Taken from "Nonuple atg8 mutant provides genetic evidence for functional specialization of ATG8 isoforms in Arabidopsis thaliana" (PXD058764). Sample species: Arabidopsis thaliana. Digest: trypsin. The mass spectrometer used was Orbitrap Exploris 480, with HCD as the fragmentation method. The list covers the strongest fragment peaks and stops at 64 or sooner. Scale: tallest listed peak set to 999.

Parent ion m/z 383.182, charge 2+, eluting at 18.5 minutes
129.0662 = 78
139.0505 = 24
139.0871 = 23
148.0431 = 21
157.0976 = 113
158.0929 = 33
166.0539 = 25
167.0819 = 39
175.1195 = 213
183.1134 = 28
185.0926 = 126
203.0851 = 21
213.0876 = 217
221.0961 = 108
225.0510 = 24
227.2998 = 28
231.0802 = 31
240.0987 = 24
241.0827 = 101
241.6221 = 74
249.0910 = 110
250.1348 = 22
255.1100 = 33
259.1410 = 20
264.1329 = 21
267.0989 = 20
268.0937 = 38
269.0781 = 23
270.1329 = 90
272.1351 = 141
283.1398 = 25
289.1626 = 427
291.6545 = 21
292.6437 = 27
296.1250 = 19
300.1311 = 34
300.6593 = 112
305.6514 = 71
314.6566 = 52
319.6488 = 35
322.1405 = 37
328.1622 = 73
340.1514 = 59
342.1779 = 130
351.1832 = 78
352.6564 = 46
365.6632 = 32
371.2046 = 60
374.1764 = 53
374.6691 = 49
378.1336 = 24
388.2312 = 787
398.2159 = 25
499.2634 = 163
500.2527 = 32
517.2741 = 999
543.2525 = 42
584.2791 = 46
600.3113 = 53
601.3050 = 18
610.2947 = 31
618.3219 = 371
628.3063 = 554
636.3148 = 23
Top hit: M[Oxidation]TSSAPR 0.75
Neutral mass: 764.349 Da
Peak identities:
175.1195 → y1
517.2741 → y5
259.1410 → y5²⁺
618.3219 → y6
249.0910 → b2
158.0929 → y1-NH3
499.2634 → y5-H2O
500.2527 → y5-NH3
250.1348 → y5-H2O²⁺
600.3113 → y6-H2O
300.6593 → y6-H2O²⁺
185.0926 → b2-CH4SO
231.0802 → b2-H2O
221.0961 → a2
351.1832 → precursor-CH4SO²⁺
374.1764 → precursor-H2O²⁺
374.6691 → precursor-NH3²⁺